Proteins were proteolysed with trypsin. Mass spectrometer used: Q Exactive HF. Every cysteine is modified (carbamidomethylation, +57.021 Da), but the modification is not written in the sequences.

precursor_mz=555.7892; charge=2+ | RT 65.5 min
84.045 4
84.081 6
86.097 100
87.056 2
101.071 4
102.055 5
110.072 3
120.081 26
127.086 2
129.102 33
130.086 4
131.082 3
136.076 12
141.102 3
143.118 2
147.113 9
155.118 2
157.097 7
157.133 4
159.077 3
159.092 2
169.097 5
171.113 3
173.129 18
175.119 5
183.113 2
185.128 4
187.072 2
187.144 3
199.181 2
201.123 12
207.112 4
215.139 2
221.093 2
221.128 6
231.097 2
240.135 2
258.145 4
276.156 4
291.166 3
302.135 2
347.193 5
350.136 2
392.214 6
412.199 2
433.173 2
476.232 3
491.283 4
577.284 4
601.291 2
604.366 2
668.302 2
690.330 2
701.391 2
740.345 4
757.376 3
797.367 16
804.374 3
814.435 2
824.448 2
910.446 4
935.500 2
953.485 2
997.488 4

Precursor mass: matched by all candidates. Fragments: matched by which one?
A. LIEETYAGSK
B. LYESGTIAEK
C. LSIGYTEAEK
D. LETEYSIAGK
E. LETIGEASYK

Pick C, LSIGYTEAEK. Ion matches (b and y): 3 for A, 4 for B, 10 for C, 2 for D and 2 for E.

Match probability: 99%
Fragment annotation: 84.045: imm E-18 | 84.081: imm K-17 | 86.097: imm L/I | 102.055: imm E | 129.102: y1-18 | 130.086: y1-17 | 136.076: imm Y | 143.118: int IG-28 | 147.113: y1 | 171.113: int IG | 173.129: a2 | 183.113: b2-18 | 201.123: b2 | 221.093: int GY | 231.097: int TE | 258.145: y2-18 | 276.156: y2 | 302.135: int TEA | 347.193: y3 | 476.232: y4 | 577.284: y5 | 740.345: y6 | 797.367: y7 | 910.446: y8 | 997.488: y9